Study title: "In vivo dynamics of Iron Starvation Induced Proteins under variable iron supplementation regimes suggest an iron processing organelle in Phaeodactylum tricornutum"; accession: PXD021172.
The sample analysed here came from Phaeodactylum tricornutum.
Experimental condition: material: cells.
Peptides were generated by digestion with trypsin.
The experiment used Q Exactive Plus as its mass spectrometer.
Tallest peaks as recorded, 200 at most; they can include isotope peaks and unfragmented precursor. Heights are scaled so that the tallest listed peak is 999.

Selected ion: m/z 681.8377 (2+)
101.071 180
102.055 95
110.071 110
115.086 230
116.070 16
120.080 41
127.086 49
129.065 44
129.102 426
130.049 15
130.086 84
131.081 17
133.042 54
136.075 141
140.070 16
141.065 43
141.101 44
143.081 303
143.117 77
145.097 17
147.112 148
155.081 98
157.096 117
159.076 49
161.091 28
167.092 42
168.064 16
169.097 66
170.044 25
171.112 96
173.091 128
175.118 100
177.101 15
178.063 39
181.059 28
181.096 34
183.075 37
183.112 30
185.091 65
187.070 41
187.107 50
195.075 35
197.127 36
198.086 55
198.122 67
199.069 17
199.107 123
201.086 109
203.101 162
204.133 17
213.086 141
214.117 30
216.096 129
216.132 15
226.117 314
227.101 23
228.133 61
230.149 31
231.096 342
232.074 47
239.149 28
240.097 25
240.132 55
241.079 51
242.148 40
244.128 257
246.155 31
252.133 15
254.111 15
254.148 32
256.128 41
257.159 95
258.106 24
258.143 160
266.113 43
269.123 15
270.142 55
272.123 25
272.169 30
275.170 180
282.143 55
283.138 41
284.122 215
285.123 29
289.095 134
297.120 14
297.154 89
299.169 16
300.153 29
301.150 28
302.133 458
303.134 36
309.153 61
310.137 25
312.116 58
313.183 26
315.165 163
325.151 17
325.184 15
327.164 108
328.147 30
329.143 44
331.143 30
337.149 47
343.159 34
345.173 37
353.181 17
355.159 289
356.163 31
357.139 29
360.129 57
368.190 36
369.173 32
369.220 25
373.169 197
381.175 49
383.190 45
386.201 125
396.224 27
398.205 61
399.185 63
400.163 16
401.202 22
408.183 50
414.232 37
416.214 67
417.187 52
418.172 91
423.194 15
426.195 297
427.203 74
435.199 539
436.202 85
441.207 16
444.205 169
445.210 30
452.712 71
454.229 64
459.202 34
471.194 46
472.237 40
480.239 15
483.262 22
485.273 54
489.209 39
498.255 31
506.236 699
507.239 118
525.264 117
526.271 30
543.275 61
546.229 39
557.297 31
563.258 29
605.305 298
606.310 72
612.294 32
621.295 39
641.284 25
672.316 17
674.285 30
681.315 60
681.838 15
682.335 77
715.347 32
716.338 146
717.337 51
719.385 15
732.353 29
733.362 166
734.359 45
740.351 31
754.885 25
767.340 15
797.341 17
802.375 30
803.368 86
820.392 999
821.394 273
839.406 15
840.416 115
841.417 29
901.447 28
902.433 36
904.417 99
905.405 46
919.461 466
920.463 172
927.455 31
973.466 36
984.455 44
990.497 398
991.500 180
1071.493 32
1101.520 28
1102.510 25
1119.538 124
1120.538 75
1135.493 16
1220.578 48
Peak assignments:
| m/z | ion |
|---|---|
| 147.112 | y1 +K |
| 275.170 | y2 +Q |
| 435.199 | y3 +C(cam) |
| 506.236 | y4 +A |
| 605.305 | y5 +V |
| 733.362 | y6 +Q |
| 820.392 | y7 +S |
| 919.461 | y8 +V |
| 990.497 | y9 +A |
| 1119.538 | y10 +E |
| 1220.578 | y11 +T |
| 143.081 | b2 +AA |
| 244.128 | b3 +T |
| 373.169 | b4 +E |
| 444.205 | b5 +A |
| 543.275 | b6 +V |
| 129.102 | y1-H2O |
| 130.086 | y1-NH3 |
| 257.159 | y2-H2O |
| 258.143 | y2-NH3 |
| 417.187 | y3-H2O |
| 418.172 | y3-NH3 |
| 489.209 | y4-NH3 |
| 716.338 | y6-NH3 |
| 802.375 | y7-H2O |
| 803.368 | y7-NH3 |
| 901.447 | y8-H2O |
| 902.433 | y8-NH3 |
| 973.466 | y9-NH3 |
| 1101.520 | y10-H2O |
| 1102.510 | y10-NH3 |
| 226.117 | b3-H2O |
| 355.159 | b4-H2O |
| 426.195 | b5-H2O |
| 525.264 | b6-H2O |
| 612.294 | b7-H2O |
| 740.351 | b8-H2O |
| 115.086 | a2 |
| 216.132 | a3 |
| 345.173 | a4 |
| 416.214 | a5 |
| 681.838 | parent++ |
| 143.117 | internal AV-CO |
| 145.097 | internal AT-CO |
| 155.081 | internal AT-H2O |
| 169.097 | internal VS-H2O |
| 171.112 | internal AV |
| 173.091 | internal AT |
| 183.075 | internal EA-H2O |
| 187.107 | internal VS |
| 198.086 | internal SQ-H2O |
| 201.086 | internal EA |
| 203.101 | internal TE-CO |
| 213.086 | internal TE-H2O |
| 216.096 | internal SQ |
| 228.133 | internal QV |
| 231.096 | internal TE |
| 232.074 | internal AC(cam) |
| 282.143 | internal EAV-H2O |
| 284.122 | internal ATE-H2O |
| 289.095 | internal C(cam)Q |
| 297.154 | internal VSQ-H2O |
| 299.169 | internal QVA |
| 300.153 | internal EAV |
| 302.133 | internal ATE |
| 315.165 | internal VSQ |
| 331.143 | internal VAC(cam) |
| 360.129 | internal AC(cam)Q |
| 386.201 | internal AVSQ |
| 401.202 | internal TEAV |
| 414.232 | internal VSQV |
| 459.202 | internal QVAC(cam) |
| 101.071 | imm(Q) |
| 102.055 | imm(E) |
| 133.042 | imm(C(cam)) |
| 285.123 | internal ATE-H2O iso1 |
| 303.134 | internal ATE iso1 |
| 356.163 | b4-H2O iso1 |
| 436.202 | y3 iso1 |
| 445.210 | b5 iso1 |
| 507.239 | y4 iso1 |
| 526.271 | b6-H2O iso1 |
| 606.310 | y5 iso1 |
| 717.337 | y6-NH3 iso1 |
| 734.359 | y6 iso1 |
| 821.394 | y7 iso1 |
| 920.463 | y8 iso1 |
| 991.500 | y9 iso1 |
| 1120.538 | y10 iso1 |
Proposed peptide: AATEAVSQVAC(cam)QK
Estimated confidence: firm, 99%
Mods: carbamidomethylation on C11
Calculated monoisotopic mass: 1361.6609 Da
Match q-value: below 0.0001
Protein match: Uncharacterized protein (PHATRDRAFT_bd1209, B7S3R8)
Species: Phaeodactylum tricornutum